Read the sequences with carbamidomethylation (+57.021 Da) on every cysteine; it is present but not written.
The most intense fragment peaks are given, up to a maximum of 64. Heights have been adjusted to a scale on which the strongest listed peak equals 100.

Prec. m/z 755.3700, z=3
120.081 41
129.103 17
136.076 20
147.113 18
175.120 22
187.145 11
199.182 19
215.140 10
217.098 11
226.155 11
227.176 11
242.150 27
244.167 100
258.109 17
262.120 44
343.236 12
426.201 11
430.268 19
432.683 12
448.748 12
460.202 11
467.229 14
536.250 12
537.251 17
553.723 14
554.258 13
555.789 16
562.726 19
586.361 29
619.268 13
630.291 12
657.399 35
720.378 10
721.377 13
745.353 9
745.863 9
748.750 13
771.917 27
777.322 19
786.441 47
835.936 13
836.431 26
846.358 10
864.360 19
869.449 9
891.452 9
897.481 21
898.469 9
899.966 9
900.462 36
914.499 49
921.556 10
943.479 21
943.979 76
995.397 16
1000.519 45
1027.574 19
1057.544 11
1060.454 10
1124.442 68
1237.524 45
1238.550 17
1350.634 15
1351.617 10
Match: SLHEYM(ox)SMELLQEAGVSVPK
Match confidence: 99%
Bonds covered: 15 of 19 | Stretches of unproven order: S1-E4, G15-V16
Labelled peaks: 129.10 y1-H2O | 136.08 immonium Y | 147.11 y1 | 199.18 int(LL-CO) | 226.16 y2-H2O | 227.18 int(LL) | 242.15 int(LQ) | 244.17 y2 | 258.11 int(QE) | 343.24 y3 | 430.27 y4 | 432.68 b7++ | 448.75 y9-H2O++ | 467.23 b4 | 553.72 b9-H2O++ | 562.73 b9++ | 586.36 y6 | 619.27 b10++ | 630.29 b5 | 657.40 y7 | 777.32 b6 | 786.44 y8 | 846.36 b7-H2O | 864.36 b7 | 897.48 y9-NH3 | 914.50 y9 | 995.40 b8 | 1027.57 y10 | 1124.44 b9 | 1237.52 b10

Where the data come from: organism=Homo sapiens. Spectra were acquired by HCD fragmentation.